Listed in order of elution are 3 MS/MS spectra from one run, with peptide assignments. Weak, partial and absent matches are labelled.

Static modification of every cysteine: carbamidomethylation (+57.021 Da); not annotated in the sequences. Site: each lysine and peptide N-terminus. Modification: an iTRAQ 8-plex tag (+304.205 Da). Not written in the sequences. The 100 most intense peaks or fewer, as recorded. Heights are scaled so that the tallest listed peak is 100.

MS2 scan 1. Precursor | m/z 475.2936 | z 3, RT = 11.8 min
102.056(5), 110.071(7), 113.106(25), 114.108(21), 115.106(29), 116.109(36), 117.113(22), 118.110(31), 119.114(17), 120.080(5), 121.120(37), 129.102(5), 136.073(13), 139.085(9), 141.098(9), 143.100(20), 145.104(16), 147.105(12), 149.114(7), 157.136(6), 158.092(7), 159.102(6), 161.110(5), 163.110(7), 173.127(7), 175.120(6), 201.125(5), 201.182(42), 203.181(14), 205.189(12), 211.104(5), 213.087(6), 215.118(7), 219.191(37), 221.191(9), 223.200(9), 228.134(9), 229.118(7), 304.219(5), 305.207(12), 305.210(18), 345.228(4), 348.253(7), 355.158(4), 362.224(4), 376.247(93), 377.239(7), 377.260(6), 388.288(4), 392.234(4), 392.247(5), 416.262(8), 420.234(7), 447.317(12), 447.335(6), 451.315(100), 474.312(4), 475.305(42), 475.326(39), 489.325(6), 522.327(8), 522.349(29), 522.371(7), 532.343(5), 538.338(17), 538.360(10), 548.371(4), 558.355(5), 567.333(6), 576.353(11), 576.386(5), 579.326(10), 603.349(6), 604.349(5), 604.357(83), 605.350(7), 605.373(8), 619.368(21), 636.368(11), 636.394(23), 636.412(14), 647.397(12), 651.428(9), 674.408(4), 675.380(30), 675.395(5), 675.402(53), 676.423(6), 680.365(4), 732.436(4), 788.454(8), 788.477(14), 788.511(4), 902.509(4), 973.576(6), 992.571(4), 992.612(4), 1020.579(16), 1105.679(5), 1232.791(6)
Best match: IQEINAK
Estimated confidence: tentative, 60%
Assignments: {"451.315": "y1", "121.120": "reporter", "116.109": "reporter", "118.110": "reporter", "115.106": "reporter", "522.349": "y2", "113.106": "reporter", "636.394": "y3", "117.113": "reporter", "619.368": "y3-NH3", "114.108": "reporter", "305.210": "whole tag", "119.114": "reporter", "788.477": "b4", "647.397": "a3", "973.576": "b6", "675.395": "b3", "102.056": "imm(E)", "902.509": "b5"}

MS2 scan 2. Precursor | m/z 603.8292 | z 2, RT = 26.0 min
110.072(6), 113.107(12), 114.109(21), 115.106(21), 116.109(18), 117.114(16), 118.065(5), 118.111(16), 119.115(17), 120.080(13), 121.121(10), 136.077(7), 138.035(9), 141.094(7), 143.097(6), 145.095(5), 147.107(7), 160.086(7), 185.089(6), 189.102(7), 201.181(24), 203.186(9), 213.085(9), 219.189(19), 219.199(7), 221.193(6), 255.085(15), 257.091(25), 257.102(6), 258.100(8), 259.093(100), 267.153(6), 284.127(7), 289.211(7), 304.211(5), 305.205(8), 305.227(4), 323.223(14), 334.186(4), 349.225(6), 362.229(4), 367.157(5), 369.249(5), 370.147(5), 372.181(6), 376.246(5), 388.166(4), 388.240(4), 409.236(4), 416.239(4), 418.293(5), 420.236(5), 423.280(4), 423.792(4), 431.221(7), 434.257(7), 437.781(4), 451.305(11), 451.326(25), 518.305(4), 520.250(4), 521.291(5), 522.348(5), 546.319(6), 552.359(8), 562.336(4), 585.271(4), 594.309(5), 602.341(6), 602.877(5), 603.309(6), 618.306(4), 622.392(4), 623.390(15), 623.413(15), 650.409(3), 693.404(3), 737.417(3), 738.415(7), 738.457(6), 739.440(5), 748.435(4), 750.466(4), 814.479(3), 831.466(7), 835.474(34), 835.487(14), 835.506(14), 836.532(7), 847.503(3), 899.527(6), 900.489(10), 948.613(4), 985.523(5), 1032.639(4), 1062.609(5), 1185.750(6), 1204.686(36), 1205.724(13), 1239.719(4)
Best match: none found

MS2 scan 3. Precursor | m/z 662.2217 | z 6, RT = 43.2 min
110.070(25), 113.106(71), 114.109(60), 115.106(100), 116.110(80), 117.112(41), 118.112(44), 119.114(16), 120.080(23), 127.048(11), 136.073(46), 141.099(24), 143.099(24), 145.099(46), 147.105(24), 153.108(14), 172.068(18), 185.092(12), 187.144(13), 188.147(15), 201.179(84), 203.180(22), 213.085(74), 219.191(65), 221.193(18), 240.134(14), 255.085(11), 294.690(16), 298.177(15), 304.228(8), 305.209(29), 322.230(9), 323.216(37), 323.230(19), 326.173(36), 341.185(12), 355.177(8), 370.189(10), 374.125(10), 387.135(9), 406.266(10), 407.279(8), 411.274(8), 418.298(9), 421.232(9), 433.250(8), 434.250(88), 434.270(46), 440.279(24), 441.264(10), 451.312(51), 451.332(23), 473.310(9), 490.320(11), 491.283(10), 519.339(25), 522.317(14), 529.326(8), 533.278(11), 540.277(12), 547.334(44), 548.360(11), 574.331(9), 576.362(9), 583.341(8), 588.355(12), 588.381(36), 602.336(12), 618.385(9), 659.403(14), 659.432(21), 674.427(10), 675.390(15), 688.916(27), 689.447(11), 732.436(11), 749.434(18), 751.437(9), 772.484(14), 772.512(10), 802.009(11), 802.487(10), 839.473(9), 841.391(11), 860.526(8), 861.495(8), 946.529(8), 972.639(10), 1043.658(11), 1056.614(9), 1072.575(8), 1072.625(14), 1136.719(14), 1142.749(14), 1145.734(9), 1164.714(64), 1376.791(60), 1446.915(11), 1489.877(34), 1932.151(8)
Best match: none found

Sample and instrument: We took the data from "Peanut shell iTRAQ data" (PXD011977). Biological source: Arachis hypogaea. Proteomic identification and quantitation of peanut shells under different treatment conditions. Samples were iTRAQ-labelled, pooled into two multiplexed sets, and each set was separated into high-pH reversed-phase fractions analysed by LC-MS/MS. Recorded for this sample: run type: fraction series; material: shell; extract: high-pH reversed-phase peptide fraction; itraq channels: mixed treatment conditions. Enzymatic digestion was performed using trypsin. Tandem mass spectra were obtained on TripleTOF 5600.